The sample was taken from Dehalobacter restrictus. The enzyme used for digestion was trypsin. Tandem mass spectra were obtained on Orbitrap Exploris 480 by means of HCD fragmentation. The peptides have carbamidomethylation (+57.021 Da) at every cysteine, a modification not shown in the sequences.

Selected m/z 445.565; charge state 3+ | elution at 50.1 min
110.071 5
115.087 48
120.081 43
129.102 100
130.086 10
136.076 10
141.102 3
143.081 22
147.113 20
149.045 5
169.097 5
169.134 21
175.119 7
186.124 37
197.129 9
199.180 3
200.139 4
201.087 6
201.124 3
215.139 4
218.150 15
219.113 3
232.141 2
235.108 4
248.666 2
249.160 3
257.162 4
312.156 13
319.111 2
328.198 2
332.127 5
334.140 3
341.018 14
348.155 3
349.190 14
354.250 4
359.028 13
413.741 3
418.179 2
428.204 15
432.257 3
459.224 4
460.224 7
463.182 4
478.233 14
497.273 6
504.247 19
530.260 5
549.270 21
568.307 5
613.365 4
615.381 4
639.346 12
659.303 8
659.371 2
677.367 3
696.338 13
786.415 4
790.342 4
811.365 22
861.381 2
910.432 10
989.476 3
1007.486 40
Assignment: AAGKPVDFAEMAK
Confidence in the match: secure
Modifications: none
Share of listed intensity explained: 80%
From protein: Global transcriptional regulator CodY (codY, A0A857DFZ3)
Location: 18-30
Taxon: Dehalobacter restrictus
Neutral mass: 1333.673 Da
Order not shown by the fragments: G3-K4
Assigned peaks: 115.087 is a(2), 120.081 is imm(F), 129.102 is y(1)-H2O, 130.086 is y(1)-NH3, 143.081 is b(2), 147.113 is y(1), 169.134 is int. PV-CO, 186.124 is int. GK, 197.129 is int. PV, 200.139 is y(2)-H2O, 201.087 is int. AE, 201.124 is y(2)-NH3, 218.150 is y(2), 219.113 is int. FA, 257.162 is int. AGK, 312.156 is int. PVD, 328.198 is b(4), 332.127 is int. AEM, 334.140 is int. DFA, 348.155 is int. FAE, 349.190 is y(3), 459.224 is int. PVDF, 460.224 is y(4)-H2O, 463.182 is int. DFAE, 478.233 is y(4), 504.247 is y(9)^2, 530.260 is int. PVDFA, 549.270 is y(5), 639.346 is b(7), 659.303 is int. PVDFAE, 696.338 is y(6), 786.415 is b(8), 811.365 is y(7), 910.432 is y(8), 989.476 is y(9)-H2O, 1007.486 is y(9)